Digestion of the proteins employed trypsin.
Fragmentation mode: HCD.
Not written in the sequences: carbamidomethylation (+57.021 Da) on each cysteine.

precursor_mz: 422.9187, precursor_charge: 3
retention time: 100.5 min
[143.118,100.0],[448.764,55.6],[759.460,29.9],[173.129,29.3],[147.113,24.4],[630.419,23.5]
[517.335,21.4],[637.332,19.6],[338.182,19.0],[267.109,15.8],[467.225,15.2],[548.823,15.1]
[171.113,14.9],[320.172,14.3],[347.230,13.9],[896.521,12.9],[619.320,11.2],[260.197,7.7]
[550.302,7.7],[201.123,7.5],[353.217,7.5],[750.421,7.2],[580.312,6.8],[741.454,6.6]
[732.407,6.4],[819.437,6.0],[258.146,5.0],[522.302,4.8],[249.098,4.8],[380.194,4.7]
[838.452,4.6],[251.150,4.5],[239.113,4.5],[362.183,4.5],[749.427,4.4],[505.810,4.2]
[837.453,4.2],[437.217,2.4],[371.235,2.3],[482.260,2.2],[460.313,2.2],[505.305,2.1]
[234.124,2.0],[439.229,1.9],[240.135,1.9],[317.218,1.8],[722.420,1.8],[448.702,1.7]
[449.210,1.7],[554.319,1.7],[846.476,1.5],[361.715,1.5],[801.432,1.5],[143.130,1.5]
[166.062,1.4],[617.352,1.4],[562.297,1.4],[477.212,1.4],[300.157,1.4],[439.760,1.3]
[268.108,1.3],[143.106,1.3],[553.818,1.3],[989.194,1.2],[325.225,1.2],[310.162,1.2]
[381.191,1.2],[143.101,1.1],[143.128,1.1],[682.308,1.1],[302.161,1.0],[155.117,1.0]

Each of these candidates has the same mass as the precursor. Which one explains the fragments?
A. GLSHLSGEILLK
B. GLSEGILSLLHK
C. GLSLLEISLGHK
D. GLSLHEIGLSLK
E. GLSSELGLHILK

D, namely GLSLHEIGLSLK.

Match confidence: 0.99
Ions assigned: y1 at 147.113, y2 at 260.197, y3 at 347.230, y4 at 460.313, y5 at 517.335, y6 at 630.419, y7 at 759.460, y8 at 896.521, y8 2+ at 448.764, y9 2+ at 505.305, y10 2+ at 548.823, b2 at 171.113, b3 at 258.146, b6 at 637.332, b7 at 750.421, y7-H2O at 741.454, y8-H2O 2+ at 439.760, b3-H2O at 240.135, b4-H2O at 353.217, b6-H2O at 619.320, b6-H2O 2+ at 310.162, b7-H2O at 732.407, a2 at 143.118, a7 at 722.420, int(LS-CO) at 173.129, int(LS) at 201.123, int(HE-CO) at 239.113, int(HE-H2O) at 249.098, int(LH) at 251.150, int(HE) at 267.109, int(EIG) at 300.157, int(SLH-H2O) at 320.172, int(SLH) at 338.182, int(LHE-H2O) at 362.183, int(LHE) at 380.194, int(HEIG) at 437.217, int(SLHE) at 467.225